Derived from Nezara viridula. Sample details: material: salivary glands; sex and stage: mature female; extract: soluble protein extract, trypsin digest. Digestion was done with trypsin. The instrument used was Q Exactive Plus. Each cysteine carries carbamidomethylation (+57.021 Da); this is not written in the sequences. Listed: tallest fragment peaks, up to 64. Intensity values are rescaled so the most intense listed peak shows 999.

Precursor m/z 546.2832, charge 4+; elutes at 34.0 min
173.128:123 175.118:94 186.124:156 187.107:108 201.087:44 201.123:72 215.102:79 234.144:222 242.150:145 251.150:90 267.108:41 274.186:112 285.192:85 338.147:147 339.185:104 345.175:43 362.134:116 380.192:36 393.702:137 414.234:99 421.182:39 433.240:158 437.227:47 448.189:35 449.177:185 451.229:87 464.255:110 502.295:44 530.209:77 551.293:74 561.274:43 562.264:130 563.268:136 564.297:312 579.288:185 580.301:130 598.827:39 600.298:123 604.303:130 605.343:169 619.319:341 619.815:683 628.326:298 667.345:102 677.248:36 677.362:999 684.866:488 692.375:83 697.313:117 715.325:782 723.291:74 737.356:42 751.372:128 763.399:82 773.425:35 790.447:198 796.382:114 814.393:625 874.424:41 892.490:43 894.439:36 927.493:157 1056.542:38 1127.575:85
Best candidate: GKVEGEDVLQAEHLPFAQSK, high, 99%
Mods: none; Precursor error: -1.3 ppm; Backbone bonds with an ion: 14 of 19; Protein's organism: Nezara viridula; Measured neutral mass: 2181.104 Da
Peak labels:
- y2, 234.144
- y4, 433.240
- y6, 677.362
- y6 2+, 339.185
- y7, 790.447
- y8 2+, 464.255
- y9, 1056.542
- y10, 1127.575
- y10 2+, 564.297
- y11 2+, 628.326
- y12 2+, 684.866
- b2, 186.124
- b3, 285.192
- b4, 414.234
- b6, 600.298
- b7, 715.325
- b8, 814.393
- y3-NH3, 345.175
- y7-NH3, 773.425
- y11-H2O 2+, 619.319
- y11-NH3 2+, 619.815
- b7-H2O, 697.313
- b8-H2O, 796.382
- internal-DV-CO, 187.107
- internal-AE, 201.087
- internal-DV, 215.102
- internal-LQ, 242.150
- internal-HL, 251.150
- internal-EH, 267.108
- internal-AEH, 338.147
- internal-EHL, 380.192
- internal-AEHL, 451.229